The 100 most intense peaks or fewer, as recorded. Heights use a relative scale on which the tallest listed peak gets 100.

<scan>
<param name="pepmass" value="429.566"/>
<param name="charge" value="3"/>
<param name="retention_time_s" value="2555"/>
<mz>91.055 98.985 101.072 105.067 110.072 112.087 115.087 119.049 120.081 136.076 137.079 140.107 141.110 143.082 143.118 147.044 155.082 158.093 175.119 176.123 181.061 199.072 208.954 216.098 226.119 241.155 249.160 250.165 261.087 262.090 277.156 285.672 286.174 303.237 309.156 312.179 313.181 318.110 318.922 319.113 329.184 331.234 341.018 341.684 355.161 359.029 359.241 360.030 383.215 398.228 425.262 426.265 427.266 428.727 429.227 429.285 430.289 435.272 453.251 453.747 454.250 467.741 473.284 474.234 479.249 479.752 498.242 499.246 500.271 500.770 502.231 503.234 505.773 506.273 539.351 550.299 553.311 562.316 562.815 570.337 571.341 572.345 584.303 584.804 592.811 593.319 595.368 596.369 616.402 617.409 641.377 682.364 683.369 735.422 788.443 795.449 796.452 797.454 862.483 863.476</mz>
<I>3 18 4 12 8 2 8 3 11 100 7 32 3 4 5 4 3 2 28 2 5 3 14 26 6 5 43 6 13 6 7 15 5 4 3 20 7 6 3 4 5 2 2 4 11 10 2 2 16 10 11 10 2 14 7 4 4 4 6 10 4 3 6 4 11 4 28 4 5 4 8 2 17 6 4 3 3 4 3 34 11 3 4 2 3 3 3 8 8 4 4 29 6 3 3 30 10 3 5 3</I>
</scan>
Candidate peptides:
- YLSQLK(+56.03)DAHR: 90%
Modifications: propionylation on K6; Theoretical neutral mass: 1285.6779 Da; Explained intensity: 52%; Bonds covered: 8 of 9; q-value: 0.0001; Source protein: Coatomer subunit epsilon (COPE, O14579); Protein positions: 273-282; Organism: Homo sapiens; Order not shown by the fragments: S3-Q4
Fragment assignments: 175.119 (y1), 312.179 (y2), 383.215 (y3), 498.242 (y4), 682.364 (y5), 341.684 (y5++), 795.449 (y6), 398.228 (y6++), 505.773 (y8++), 562.316 (y9++), 277.156 (b2), 158.093 (y1-NH3), 453.251 (y7-H2O++), 453.747 (y7-NH3++), 553.311 (y9-H2O++), 474.234 (b4-H2O), 249.160 (a2), 216.098 (internal SQ), 329.184 (internal LSQ), 101.072 (immonium Q), 110.072 (immonium H), 112.087 (immonium R-NH3), 136.076 (immonium Y), 137.079 (immonium Y M+1), 176.123 (y1 M+1), 250.165 (a2 M+1), 313.181 (y2 M+1), 454.250 (y7-NH3++ M+1), 499.246 (y4 M+1), 506.273 (y8++ M+1), 562.815 (y9++ M+1), 683.369 (y5 M+1), 796.452 (y6 M+1), 797.454 (y6 M+2)

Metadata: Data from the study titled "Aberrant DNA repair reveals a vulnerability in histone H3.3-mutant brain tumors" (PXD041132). Source organism: Homo sapiens. Conditions of this sample: strain: U2OS; material: cells (histone gel bands from total extract). Proteins were digested with trypsin. Acquired on Q Exactive HF with HCD.